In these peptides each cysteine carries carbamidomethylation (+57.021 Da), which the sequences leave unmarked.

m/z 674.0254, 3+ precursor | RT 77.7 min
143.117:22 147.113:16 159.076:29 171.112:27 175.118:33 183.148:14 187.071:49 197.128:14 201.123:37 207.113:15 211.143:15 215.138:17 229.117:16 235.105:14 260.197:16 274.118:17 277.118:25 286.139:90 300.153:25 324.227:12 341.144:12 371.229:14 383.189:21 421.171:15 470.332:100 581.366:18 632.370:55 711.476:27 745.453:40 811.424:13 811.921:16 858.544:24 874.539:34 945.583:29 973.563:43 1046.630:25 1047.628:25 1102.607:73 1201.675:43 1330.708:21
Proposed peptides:
1. LGDLGSFEVEDLLSELKR (confidence 99%)
Modified residues: none
Chemical formula: C89H146N22O31
Mass error: +1.0 ppm
Explained intensity: 55%
Backbone bonds with an ion: 11 of 17
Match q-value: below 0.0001
Source protein: threonine--tRNA ligase (PHATR_33493, B5Y5F7)
Location: 643-660
Ions assigned:
- 143.117: a2
- 171.112: b2
- 175.118: y1
- 201.123: int(LS)
- 207.113: int(SF-CO)
- 229.117: int(DL)
- 235.105: int(SF)
- 277.118: int(FE)
- 286.139: b3
- 371.229: int(ELK)
- 421.171: int(GSFE)
- 632.370: y5
- 745.453: y6
- 811.424: y14++
- 811.921: y14++ iso1
- 858.544: y7
- 973.563: y8
- 1102.607: y9
- 1201.675: y10
- 1330.708: y11
Probable co-eluting peptide: DALTAYLQPLLK (2+), giving y1 147.113, b2 187.071, y2 260.197, b3 300.153, y4 470.332, y6 711.476, y7 874.539

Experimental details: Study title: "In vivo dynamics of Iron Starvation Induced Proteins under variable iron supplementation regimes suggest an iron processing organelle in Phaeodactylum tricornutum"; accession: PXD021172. Material from Phaeodactylum tricornutum was analysed. Digestion enzyme: trypsin. Instrument for these spectra: Q Exactive Plus.